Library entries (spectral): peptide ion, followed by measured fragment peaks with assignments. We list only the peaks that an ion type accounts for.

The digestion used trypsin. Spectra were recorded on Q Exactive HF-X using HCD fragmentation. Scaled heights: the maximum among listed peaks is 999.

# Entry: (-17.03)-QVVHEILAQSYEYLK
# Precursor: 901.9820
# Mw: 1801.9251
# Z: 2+
n, mz, rel. int., assignment
1, 1543.770, 131, b13
2, 1380.704, 298, b12
3, 1356.723, 359, y11
4, 1227.678, 408, y10
5, 1114.593, 574, y9
6, 1070.581, 124, b10-H2O
7, 930.470, 161, y7
8, 892.978, 121, p-H2O²⁺
9, 873.497, 265, b8
10, 802.451, 542, b7
11, 747.396, 474, y12²⁺
12, 689.372, 727, b6
13, 661.379, 138, a6
14, 576.286, 999, b5
15, 552.312, 144, y4
16, 548.290, 184, a5
17, 447.241, 658, b4
18, 423.266, 309, y3
19, 419.246, 316, a4
20, 267.113, 165, int(HE)
21, 260.201, 309, y2
22, 147.115, 427, y1
23, 136.078, 622, imm. Y
24, 130.088, 158, y1-NH3
25, 129.104, 232, y1-H2O
26, 110.073, 388, imm. H
$$$$
Match confidence: very high